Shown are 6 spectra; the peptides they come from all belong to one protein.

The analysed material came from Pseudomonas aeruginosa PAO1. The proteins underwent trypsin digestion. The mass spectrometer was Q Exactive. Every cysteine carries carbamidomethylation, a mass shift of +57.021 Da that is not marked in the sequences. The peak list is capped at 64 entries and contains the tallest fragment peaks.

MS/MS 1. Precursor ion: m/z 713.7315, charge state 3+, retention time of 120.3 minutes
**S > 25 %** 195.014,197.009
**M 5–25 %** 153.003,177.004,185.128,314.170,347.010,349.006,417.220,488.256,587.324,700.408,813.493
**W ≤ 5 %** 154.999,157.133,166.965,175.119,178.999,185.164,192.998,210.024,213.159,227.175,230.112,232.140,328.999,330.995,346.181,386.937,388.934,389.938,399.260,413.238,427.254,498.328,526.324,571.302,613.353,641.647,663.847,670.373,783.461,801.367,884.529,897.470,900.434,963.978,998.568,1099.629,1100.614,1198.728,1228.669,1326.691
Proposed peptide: LAEIVSGLQETNALLVAANGR (prob. 99%)
Peaks accounted for:
  175.119 y1
  232.140 y2
  346.181 y3
  417.220 y4
  488.256 y5
  587.324 y6
  700.408 y7
  813.493 y8
  884.529 y9
  998.568 y10
  1099.629 y11
  1228.669 y12
  185.128 b2
  314.170 b3
  427.254 b4
  526.324 b5
  613.353 b6
  670.373 b7
  783.461 b8
  1326.691 b13
  157.133 a2
  399.260 a4
  498.328 a5
  413.238 int(AEIV)

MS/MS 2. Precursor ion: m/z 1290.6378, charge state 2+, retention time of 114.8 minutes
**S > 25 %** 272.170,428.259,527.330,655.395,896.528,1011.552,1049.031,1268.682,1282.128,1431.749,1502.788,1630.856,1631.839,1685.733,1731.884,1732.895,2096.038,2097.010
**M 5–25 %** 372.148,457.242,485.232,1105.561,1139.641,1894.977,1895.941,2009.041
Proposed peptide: AGENISNYTQAYEKDLQQVGVPR (prob. 99%)
Peaks accounted for:
  272.170 y2
  428.259 y4
  527.330 y5
  655.395 y6
  896.528 y8
  1011.552 y9
  1139.641 y10
  1268.682 y11
  1431.749 y12
  1502.788 y13
  1630.856 y14
  1731.884 y15
  1894.977 y16
  2009.041 y17
  2096.038 y18
  372.148 b4
  485.232 b5
  1282.128 precursor-17^2+
  1732.895 y15 isotope

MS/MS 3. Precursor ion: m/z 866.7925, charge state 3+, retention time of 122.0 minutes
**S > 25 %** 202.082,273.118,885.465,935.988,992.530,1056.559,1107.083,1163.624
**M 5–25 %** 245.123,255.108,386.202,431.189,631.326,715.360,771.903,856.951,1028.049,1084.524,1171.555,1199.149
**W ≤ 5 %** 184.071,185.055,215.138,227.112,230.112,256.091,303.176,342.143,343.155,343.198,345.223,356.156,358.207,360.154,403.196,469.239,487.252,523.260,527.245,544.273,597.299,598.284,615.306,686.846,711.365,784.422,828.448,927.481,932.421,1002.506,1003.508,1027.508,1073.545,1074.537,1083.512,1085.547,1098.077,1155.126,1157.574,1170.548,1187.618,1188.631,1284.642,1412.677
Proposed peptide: NSAITGAITGGLLGGLAGGLASDENRGR (prob. 99%)
Peaks accounted for:
  631.326 y5
  1074.537 y10
  686.846 y14^2+
  715.360 y15^2+
  771.903 y16^2+
  828.448 y17^2+
  856.951 y18^2+
  885.465 y19^2+
  935.988 y20^2+
  992.530 y21^2+
  1028.049 y22^2+
  1107.083 y24^2+
  1163.624 y25^2+
  1199.149 y26^2+
  202.082 b2
  273.118 b3
  386.202 b4
  487.252 b5
  544.273 b6
  615.306 b7
  1056.559 b12
  1412.677 y15-17
  927.481 y20-17^2+
  1098.077 y24-18^2+
  184.071 b2-18
  185.055 b2-17
  255.108 b3-18
  256.091 b3-17
  469.239 b5-18
  527.245 b6-17
  597.299 b7-18
  598.284 b7-17
  711.365 b8-17
  245.123 a3
  358.207 a4
  215.138 int(IT)
  230.112 int(TGA)
  343.198 int(AITG)

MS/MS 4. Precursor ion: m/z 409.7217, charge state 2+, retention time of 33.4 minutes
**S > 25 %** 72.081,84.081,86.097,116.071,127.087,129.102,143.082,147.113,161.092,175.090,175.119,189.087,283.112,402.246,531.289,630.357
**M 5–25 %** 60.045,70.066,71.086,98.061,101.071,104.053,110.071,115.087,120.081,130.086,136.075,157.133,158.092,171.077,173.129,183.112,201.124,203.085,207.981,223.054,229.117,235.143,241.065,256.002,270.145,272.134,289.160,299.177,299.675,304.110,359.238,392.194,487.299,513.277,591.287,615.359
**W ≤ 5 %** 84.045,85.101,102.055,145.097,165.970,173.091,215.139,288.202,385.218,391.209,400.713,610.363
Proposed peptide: STVEINR (prob. 99%)
Peaks accounted for:
  175.119 y1
  289.160 y2
  402.246 y3
  531.289 y4
  630.357 y5
  189.087 b2
  158.092 y1-17
  272.134 y2-17
  385.218 y3-17
  513.277 y4-18
  171.077 b2-18
  270.145 b3-18
  60.045 a1
  161.092 a2
  400.713 precursor-18^2+
  173.129 int(TV-28)
  183.112 int(TV-18)
  201.124 int(TV)
  229.117 int(VE)
  72.081 Imm-V
  84.045 Imm-E-18
  86.097 Imm-L/I
  102.055 Imm-E

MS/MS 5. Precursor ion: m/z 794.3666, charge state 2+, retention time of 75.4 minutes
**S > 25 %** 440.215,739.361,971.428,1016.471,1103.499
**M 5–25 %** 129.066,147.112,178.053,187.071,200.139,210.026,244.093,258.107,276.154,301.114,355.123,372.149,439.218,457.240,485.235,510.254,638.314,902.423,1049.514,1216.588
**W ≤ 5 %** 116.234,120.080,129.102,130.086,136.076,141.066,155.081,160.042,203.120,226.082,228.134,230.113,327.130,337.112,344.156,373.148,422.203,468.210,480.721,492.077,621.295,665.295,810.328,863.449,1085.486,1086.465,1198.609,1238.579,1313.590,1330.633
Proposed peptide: AGENISNYTQAYEK (prob. 99%)
Peaks accounted for:
  147.112 y1
  276.154 y2
  439.218 y3
  510.254 y4
  638.314 y5
  739.361 y6
  902.423 y7
  1016.471 y8
  1103.499 y9
  1216.588 y10
  1330.633 y11
  129.066 b2
  258.107 b3
  372.149 b4
  485.235 b5
  129.102 y1-18
  130.086 y1-17
  1085.486 y9-18
  1086.465 y9-17
  1313.590 y11-17
  355.123 b4-17
  468.210 b5-17
  230.113 a3
  344.156 a4
  457.240 a5
  187.071 int(GE)
  200.139 int(NI-28)
  226.082 int(EN-18)
  228.134 int(NI)
  244.093 int(EN)
  301.114 int(GEN)
  136.076 Imm-Y

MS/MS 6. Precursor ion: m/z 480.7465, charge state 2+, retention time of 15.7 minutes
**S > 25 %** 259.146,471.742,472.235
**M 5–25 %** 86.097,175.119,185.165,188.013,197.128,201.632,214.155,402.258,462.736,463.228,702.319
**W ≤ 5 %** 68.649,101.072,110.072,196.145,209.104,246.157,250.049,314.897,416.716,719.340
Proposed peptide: QISDDRAR (prob. 99%)
Peaks accounted for:
  175.119 y1
  246.157 y2
  402.258 y3
  259.146 y4^2+
  719.340 y6
  416.716 y7^2+
  702.319 y6-17
  101.072 a1
  214.155 a2
  471.742 precursor-18^2+
  472.235 precursor-17^2+
  86.097 Imm-L/I

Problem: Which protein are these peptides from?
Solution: Glycine zipper domain-containing protein (PA0070, Q9I762).

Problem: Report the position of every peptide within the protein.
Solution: NSAITGAITGGLLGGLAGGLASDENRGR (66-93), QISDDRAR (118-125), STVEINR (136-142), LAEIVSGLQETNALLVAANGR (179-199), AGENISNYTQAYEK (200-213), AGENISNYTQAYEKDLQQVGVPR (200-222).

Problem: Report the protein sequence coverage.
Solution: 87 of its 304 residues (29%).